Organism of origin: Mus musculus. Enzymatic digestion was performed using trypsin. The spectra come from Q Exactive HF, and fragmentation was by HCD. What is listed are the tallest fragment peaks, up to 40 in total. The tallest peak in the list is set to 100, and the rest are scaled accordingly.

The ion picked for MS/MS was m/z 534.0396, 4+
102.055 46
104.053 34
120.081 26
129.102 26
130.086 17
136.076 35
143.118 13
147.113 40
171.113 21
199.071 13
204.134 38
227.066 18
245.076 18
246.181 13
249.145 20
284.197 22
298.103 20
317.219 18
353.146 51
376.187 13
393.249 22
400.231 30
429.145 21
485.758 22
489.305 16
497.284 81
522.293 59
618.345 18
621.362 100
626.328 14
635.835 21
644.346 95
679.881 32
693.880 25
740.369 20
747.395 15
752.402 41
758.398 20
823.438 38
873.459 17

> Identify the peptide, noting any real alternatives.
QLAERRTDIFGVEETAIGK 0.99

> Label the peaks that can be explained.
147.11: y1 +K, 204.13: y2 +G, 317.22: y3 +I, 489.31: y5 +TA, 618.35: y6 +E, 747.40: y7 +E, 485.76: b8++, 644.35: b11++ +IFG, 693.88: b12++ +V, 758.40: b13++ +E, 129.10: y1-H2O, 130.09: y1-NH3, 635.84: b11-NH3++, 376.19: internal-DIF, 102.06: Imm-E, 120.08: Imm-F
Looks chimeric with: EDAMVEFVK, 2+, precursor 534.26. Ions: 245.08: b2, 246.18: y2, 393.25: y3, 522.29: y4, 621.36: y5, 752.40: y6, 823.44: y7